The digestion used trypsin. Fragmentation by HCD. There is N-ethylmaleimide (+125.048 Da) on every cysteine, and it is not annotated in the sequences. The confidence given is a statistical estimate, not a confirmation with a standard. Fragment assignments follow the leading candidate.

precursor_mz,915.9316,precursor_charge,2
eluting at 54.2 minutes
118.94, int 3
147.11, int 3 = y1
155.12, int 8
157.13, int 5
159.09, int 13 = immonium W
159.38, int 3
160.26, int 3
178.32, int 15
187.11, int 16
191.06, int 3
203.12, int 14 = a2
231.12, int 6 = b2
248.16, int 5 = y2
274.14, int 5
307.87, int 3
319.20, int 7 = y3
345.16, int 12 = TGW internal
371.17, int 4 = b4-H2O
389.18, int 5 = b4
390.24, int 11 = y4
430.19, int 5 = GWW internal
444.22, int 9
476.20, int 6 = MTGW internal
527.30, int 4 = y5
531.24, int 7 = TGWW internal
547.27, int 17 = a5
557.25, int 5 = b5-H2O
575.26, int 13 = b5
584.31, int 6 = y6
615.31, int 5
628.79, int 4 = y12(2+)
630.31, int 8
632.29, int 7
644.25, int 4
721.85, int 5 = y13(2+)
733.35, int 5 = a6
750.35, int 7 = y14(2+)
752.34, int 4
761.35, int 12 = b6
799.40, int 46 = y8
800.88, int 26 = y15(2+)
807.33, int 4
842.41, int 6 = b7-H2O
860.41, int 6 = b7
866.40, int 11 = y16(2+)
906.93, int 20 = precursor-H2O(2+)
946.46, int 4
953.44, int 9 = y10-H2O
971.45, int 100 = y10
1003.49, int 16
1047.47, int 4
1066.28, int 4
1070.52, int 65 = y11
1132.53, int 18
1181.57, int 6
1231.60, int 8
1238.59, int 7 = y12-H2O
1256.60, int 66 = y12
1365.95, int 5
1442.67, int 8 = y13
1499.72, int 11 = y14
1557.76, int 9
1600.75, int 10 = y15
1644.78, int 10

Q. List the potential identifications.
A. VMTGWWVGDNTGHAATK
Match confidence: 99%
Runners-up: none close

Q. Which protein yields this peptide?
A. Uncharacterized protein (FGENESH: predicted gene_2.374, A0A0K3C6Q1, Rhodotorula toruloides), residues 174 to 190; it is shared, with other genes numbering 1.

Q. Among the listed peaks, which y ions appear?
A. y1, y2, y3, y4, y5, y6, y8, y10, y11, y12, y13, y14, y15 and y16.

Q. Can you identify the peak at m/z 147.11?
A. The ion observed at m/z 147.11 is y1. It represents the last residue (K), charge 1+.

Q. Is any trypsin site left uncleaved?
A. None present.